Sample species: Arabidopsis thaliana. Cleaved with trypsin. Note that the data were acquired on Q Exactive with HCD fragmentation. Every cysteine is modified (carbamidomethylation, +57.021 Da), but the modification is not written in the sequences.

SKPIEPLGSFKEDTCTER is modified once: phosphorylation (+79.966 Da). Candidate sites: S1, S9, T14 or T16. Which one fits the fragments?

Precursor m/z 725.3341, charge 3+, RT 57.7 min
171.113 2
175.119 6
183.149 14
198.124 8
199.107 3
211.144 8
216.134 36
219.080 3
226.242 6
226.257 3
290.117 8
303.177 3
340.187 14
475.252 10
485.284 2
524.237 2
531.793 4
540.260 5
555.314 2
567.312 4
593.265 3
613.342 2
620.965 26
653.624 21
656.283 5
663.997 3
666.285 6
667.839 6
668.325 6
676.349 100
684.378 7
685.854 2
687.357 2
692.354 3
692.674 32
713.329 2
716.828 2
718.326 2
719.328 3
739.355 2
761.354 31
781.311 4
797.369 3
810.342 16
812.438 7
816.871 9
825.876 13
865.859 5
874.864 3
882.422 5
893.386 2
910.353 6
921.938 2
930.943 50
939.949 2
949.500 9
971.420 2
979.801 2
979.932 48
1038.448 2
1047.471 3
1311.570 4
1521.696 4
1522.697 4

The modification sits at S9, so the peptide is SKPIEPLGS[+79.9663]FKEDTCTER. Compatible with y(5) at 666.285, y(6) at 781.311 and y(7) at 910.353: S9. Not compatible: T14. S9 fits y(5) at 666.285, y(6) at 781.311 and y(7) at 910.353; the alternative, T16, fails to. When tested against b(2) at 216.134, y(13)++ at 810.342 and y(16)++ at 979.932, the placement at S9 holds and the placement at S1 does not.

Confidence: high, 99%
Explained peaks: 930.943: y(16)-H3PO4++, 979.932: y(16)++, 216.134: b(2), 692.674: p-H3PO4+++, 761.354: y(13)-H3PO4++, 653.624: y(16)+++, 810.342: y(13)++, 183.149: internal-PI-CO, 340.187: internal-PIE, 825.876: y(14)-H3PO4++, 211.144: internal-PI, 198.124: b(2)-H2O, 910.353: y(7), 175.119: y(1), 666.285: y(5), 656.283: y(11)-H3PO4++, 882.422: y(15)-H3PO4++, 865.859: y(14)-H2O++, 1522.697: y(13)-H3PO4 M+1, 1311.570: y(11)-H3PO4, 781.311: y(6), 1521.696: y(13)-H3PO4, 874.864: y(14)++, 593.265: y(9)++, 199.107: b(2)-NH3, 719.328: p-H2O+++, 971.420: y(16)-NH3++, 1038.448: y(8), 171.113: internal-LG, 555.314: b(5)